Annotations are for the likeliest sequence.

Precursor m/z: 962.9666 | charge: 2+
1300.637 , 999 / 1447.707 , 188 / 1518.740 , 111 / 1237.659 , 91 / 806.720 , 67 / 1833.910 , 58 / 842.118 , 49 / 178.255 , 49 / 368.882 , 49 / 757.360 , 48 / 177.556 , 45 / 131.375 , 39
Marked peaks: {"1300.637": "y(11)+", "1447.707": "y(12)+ +F", "1518.740": "y(13)+ +A"}
Matches:
1. YGSVAFPNFEQGVAC(+57.02)LR(+10.01) (60%)
2. something unlisted (40%)

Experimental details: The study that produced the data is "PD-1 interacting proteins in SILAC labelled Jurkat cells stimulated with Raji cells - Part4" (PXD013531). Source species: Homo sapiens. The sample: strain: Jurkat T cells with heavy-labelled Raji B cells; material: PD-1-OST affinity-purified complexes from cell lysate; extract: Strep-Tactin affinity purification. Protease for the digest: trypsin. The spectra were recorded on Orbitrap Fusion Lumos. Note that fragments of known charge are reported as if singly charged.